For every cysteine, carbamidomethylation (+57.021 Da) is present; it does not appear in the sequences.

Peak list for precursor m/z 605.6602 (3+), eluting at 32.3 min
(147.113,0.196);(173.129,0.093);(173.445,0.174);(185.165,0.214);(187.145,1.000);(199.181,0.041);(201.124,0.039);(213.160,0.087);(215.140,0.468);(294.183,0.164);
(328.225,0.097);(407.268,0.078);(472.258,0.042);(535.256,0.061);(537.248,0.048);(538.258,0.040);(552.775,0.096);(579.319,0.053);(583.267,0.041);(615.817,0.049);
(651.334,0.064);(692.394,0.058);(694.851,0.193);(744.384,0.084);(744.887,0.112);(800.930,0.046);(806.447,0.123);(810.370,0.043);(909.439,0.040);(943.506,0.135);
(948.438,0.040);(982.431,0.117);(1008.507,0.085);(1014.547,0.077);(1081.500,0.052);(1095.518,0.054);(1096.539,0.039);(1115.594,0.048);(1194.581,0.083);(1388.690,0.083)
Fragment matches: 187.145 (a2); 215.140 (b2); 185.165 (internal LV-28); 147.113 (y1); 694.851 (y13(2+)); 294.183 (y2); 943.506 (y8); 806.447 (y7); 744.887 (y14(2+) iso1); 328.225 (b3); 213.160 (internal LV); 744.384 (y14(2+)); 1388.690 (y13); 407.268 (y3); 1014.547 (y9); 651.334 (y12(2+)); 579.319 (y5); 615.817 (y11(2+)); 1115.594 (y10); 800.930 (y15(2+)); 472.258 (y8(2+))
Top hit: TLLVSADTAHNLGDIFK, 99%
Modifications: none
Monoisotopic mass: 1813.9574 Da
Cleavages seen: 13 of 16
Source protein: arsenite-transporting ATPase (HMPREF0397_1651, D5REL6)
Location: 33-49
Organism: Fusobacterium nucleatum
Precursor neutral mass: 1813.959 Da
Order taken from the database: T1-L2, N11-L12, G13-D14

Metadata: This one is from Fusobacterium nucleatum subsp. nucleatum ATCC 23726. Recorded for this sample: strain: ATCC 23726. The sample was digested using trypsin. Fragmentation was carried out by HCD, with Orbitrap Fusion as the instrument.